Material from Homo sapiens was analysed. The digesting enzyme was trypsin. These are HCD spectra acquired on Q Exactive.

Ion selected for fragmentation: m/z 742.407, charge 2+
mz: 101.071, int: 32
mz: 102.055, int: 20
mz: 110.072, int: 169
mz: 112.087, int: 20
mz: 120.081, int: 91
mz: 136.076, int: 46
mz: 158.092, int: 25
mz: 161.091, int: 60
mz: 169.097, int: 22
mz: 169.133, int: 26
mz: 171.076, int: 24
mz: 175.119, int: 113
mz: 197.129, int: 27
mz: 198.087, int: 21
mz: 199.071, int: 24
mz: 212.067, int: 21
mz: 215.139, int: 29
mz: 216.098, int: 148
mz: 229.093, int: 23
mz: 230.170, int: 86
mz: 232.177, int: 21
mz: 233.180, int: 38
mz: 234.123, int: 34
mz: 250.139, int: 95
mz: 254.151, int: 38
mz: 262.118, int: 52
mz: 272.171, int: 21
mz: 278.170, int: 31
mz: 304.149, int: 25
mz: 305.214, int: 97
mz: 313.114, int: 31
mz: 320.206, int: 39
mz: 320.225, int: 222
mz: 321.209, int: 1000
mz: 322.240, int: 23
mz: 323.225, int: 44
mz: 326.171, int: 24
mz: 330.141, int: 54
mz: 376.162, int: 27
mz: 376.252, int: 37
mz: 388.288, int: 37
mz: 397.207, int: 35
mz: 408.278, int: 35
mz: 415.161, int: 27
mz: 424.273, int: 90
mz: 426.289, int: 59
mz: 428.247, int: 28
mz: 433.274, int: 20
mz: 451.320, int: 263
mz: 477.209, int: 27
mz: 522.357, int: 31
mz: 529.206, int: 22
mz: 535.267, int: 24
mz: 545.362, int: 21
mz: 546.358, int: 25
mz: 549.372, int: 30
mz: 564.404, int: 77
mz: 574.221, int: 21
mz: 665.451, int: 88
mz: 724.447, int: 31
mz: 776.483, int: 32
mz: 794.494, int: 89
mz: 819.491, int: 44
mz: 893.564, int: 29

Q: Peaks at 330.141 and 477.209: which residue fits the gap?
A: The separation is 147.068, consistent with phenylalanine (F) at residue mass 147.068.

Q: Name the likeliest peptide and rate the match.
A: TNNFNVETLK[TMTpro]
Estimated probability: 99%

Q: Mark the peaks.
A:
- 102.055: immonium E
- 120.081: immonium F
- 198.087: b2-H2O
- 199.071: b2-NH3
- 216.098: b2
- 305.214: intact tag
- 313.114: b3-NH3
- 330.141: b3
- 376.162: internal NNF
- 451.320: y1
- 477.209: b4
- 564.404: y2
- 574.221: b5-NH3
- 665.451: y3
- 776.483: y4-H2O
- 794.494: y4
- 893.564: y5

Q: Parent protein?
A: Glycogen [starch] synthase, muscle (GYS1, P13807), residues 372 to 381; the same sequence is also encoded elsewhere (other genes: 1).

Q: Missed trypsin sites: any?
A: None.

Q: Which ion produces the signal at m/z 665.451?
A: That peak, m/z 665.451, is y3: the last 3 residues (TLK), charge 1+.